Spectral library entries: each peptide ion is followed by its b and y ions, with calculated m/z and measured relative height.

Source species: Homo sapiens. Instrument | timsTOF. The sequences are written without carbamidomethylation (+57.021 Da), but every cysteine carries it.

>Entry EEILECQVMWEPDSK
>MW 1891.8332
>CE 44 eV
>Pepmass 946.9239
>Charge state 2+
       m/e          I annotation
================================
   485.261       1000         b4
   446.225        333         y4
  1119.514        292         y9
   892.387        211         y7
   902.392        152         b7
   761.346        123         y6

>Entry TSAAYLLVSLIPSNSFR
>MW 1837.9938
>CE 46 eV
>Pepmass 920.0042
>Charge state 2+
       m/e          I annotation
================================
   906.493       1000         b9
   607.309        789         b6
   720.393        745         b7
   494.225        678         b5
   819.461        589         b8
   820.431        578         y7
  1119.616        544        y10
  1020.547        355         y9
   707.347        278         y6
  1232.700        233        y11

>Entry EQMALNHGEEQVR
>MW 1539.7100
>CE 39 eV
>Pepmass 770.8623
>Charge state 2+
       m/e          I annotation
================================
   389.149       1000         b3
   460.186        959         b4
  1010.436        959         b9
   531.289        938         y4
   881.393        876         b8
   824.372        722         b7
   717.353        660         y6
   687.313        536         b6
   660.331        505         y5
  1081.538        464         y9
  1152.576        433        y10
   968.454        278         y8
   854.411        206         y7
   573.270        113         b5
  1283.616         93        y11

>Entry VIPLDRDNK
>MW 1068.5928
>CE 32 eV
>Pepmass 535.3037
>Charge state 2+
       m/e          I annotation
================================
   857.448       1000         y7
   809.452        360         b7
   647.311        351         y5
   261.156        318         y2
   532.284        285         y4
   760.395        248         y6

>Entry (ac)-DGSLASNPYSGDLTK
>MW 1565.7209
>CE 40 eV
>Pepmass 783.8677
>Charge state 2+
       m/e          I annotation
================================
   783.388       1000         y7
  1081.516        563        y10
   880.441        408         y8
   784.347        380         b8
  1152.553        357        y11
   620.325        329         y6
   994.484        258         y9
   533.293        239         y5
   248.160        197         y2
   361.245        155         y3
   476.271         94         y4

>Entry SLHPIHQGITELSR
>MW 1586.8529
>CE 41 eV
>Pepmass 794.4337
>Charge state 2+
       m/e          I annotation
================================
   338.182       1000         b3
   685.378        680         b6
   903.489        585         y8
   435.235        408         b4
  1250.685        388        y11
   548.319        374         b5
   983.542        361         b9
  1040.548        313         y9
   775.431        231         y7
  1387.744        204        y12
  1153.632         88        y10

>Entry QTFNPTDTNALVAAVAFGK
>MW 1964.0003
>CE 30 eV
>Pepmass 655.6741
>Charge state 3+
       m/e          I annotation
================================
   663.382       1000         y7
   351.203        758         y3
   592.345        705         y6
   473.790        600    y10(2+)
   422.240        558         y4
   946.572        295        y10

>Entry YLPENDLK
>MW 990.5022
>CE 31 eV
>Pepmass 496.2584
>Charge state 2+
       m/e          I annotation
================================
   715.362       1000         y6
   277.155        544         b2
   260.197        487         y2
   618.309        435         y5
   828.446        347         y7
   489.267        342         y4
   617.293         67         b5